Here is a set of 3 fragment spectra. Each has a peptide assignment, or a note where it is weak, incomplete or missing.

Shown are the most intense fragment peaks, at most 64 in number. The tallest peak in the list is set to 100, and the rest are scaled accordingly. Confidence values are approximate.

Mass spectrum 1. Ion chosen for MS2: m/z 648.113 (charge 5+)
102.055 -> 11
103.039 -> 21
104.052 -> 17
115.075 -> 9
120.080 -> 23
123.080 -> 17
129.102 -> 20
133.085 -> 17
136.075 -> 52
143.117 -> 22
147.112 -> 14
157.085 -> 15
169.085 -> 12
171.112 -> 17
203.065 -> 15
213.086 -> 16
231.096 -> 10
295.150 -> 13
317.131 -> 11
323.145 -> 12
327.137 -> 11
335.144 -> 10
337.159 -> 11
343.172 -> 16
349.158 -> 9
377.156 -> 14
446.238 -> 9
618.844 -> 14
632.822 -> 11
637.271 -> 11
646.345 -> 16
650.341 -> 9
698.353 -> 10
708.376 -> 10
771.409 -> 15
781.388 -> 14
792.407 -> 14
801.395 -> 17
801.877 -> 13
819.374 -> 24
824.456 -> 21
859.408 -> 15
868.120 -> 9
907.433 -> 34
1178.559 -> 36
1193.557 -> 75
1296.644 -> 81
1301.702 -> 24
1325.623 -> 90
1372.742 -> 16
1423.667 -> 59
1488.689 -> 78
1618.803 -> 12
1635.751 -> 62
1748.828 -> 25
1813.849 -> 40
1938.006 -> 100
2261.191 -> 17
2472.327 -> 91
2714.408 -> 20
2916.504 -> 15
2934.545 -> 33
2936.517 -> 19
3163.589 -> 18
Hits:
1. GTISREHPWEVMPDLYFYRDPEEIEK | fairly high
Chemical formula: C147H214N36O45S
Monoisotopic mass: 3235.5284 Da
Residues whose order the peaks leave open: G1-H7, P8-E10, V11-M12, P13-D14, Y18-R19, D20-E25
Fragment ions: 102.055 (imm E); 104.052 (imm M); 120.080 (imm F); 129.102 (y_1-H2O); 136.075 (imm Y); 147.112 (y_1); 213.086 (internal-PD); 781.388 (b_7); 801.395 (y_12^2); 819.374 (y_19^3); 859.408 (y_7); 907.433 (y_14^2); 1178.559 (y_9); 1193.557 (b_10); 1325.623 (y_10); 1423.667 (b_12); 1488.689 (y_11); 1635.751 (b_14); 1748.828 (b_15); 1813.849 (y_14)

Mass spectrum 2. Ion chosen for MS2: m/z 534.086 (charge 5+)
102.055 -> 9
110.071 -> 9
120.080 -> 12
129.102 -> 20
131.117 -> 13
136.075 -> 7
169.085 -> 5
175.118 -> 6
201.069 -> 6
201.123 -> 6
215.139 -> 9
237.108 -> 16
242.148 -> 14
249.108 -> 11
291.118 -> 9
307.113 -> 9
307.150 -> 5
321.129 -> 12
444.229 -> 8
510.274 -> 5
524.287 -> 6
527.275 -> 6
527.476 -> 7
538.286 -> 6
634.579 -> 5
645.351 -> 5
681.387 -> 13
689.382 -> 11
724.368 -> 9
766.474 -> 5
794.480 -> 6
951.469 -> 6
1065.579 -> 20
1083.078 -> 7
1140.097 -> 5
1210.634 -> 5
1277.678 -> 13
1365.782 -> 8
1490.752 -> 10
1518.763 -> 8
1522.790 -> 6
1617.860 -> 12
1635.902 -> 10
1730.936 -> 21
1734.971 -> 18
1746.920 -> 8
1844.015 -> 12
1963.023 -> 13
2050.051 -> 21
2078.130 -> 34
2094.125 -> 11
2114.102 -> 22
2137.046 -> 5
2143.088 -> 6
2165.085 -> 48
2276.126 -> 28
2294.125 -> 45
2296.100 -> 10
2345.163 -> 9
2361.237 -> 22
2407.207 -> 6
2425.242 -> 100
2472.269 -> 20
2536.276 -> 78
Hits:
1. LQM[Oxidation]EAPHIIVGTPGRVFDMLNRR | medium
2. LQMEAPHIIVGTPGRVFDM[Oxidation]LNRR | very low
Positional isomers that this scan does not fully resolve.
Fragment ions (first sequence): 102.055 (imm E); 110.071 (imm H); 120.080 (imm F); 175.118 (y_1); 242.148 (b_2); 689.382 (y_5); 951.469 (y_7); 1617.860 (y_14); 1730.936 (y_15); 1844.015 (y_16); 2078.130 (y_18); 2361.237 (y_21-CH4SO); 2425.242 (y_21); 2536.276 (y_22-NH3)

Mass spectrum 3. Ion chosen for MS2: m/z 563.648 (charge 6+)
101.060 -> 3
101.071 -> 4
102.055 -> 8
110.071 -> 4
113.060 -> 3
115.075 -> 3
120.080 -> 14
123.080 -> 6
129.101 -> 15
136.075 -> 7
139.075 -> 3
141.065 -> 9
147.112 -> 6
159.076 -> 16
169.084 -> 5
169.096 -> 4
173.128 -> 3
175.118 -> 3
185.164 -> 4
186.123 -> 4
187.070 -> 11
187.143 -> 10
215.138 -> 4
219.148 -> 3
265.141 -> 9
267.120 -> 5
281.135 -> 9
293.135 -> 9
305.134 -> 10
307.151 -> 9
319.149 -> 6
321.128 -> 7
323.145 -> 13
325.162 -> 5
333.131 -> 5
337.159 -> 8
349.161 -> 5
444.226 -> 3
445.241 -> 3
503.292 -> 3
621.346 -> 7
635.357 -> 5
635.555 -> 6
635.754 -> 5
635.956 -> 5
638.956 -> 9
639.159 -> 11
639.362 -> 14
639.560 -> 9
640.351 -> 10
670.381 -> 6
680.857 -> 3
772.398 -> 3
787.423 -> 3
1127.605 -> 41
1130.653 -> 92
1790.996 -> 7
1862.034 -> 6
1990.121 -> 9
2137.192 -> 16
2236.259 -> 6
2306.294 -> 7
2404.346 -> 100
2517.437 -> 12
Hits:
1. GESSGKNVTLPAVFKAPIRPDIVNFVHTNLR | fairly high
Chemical formula: C152H246N44O43
Monoisotopic mass: 3375.8415 Da
Residues whose order the peaks leave open: G1-E2, S3-T9, P11-A12, P17-V26, T28-L30
Fragment ions: 102.055 (imm E); 110.071 (imm H); 120.080 (imm F); 159.076 (a_2); 175.118 (y_1); 187.070 (b_2); 503.292 (y_4); 621.346 (y_16^3); 640.351 (y_5); 1790.996 (y_15); 1862.034 (y_16); 1990.121 (y_17); 2137.192 (y_18); 2236.259 (y_19); 2404.346 (y_21); 2517.437 (y_22)

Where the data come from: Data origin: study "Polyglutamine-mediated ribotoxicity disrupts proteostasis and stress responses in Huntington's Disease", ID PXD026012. Species listed for the study: Homo sapiens and Mus musculus. Digestion of the proteins employed trypsin. The software merged each recognised isotope cluster into one peak at charge 1.